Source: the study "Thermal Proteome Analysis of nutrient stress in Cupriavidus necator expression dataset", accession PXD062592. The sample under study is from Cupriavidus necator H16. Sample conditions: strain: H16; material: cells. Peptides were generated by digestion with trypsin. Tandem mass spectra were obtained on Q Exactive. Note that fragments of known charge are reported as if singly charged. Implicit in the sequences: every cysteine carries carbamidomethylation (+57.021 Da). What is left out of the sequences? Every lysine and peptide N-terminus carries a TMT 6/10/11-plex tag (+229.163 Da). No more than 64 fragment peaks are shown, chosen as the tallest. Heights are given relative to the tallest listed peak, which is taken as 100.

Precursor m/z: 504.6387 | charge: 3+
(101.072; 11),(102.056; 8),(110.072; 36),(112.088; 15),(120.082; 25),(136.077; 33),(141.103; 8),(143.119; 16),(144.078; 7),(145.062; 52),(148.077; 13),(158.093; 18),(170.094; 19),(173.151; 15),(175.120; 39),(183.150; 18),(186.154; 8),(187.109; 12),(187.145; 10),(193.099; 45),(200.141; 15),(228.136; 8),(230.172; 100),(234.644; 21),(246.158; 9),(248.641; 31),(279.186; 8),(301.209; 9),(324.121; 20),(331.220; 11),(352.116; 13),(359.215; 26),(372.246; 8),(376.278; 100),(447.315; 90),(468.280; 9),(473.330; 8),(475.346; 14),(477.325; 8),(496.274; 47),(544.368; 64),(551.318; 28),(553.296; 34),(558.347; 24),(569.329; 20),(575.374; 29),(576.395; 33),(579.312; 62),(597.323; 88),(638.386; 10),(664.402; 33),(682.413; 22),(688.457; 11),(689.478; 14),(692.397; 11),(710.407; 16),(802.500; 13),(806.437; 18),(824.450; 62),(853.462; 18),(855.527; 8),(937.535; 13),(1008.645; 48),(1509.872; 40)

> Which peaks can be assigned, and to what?
376.278 is y1+, 447.315 is y2+, 575.374 is y3+, 688.457 is y4+, 802.500 is y5+, 359.215 is b1+, 496.274 is b2+, 248.641 is b2++, 597.323 is b3+, 710.407 is b4+, 824.450 is b5+, 937.535 is b6+, 558.347 is y3-NH3+, 579.312 is b3-H2O+, 692.397 is b4-H2O+, 806.437 is b5-H2O+, 331.220 is a1+, 468.280 is a2+, 569.329 is a3+, 682.413 is a4+, 200.141 is internal IN-CO, 228.136 is internal IN, 101.072 is immonium Q, 102.056 is immonium E, 110.072 is immonium H, 230.172 is cleaved tag

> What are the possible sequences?
EHTINLQAK
Estimated confidence: very high, 99%

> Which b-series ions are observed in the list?
b1, b2, b3, b4, b5 and b6.

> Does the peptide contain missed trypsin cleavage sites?
None were missed.

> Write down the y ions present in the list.
y1, y2, y3, y4 and y5.

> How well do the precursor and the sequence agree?
Theory gives m/z 504.6364; the error is then +4.6 ppm.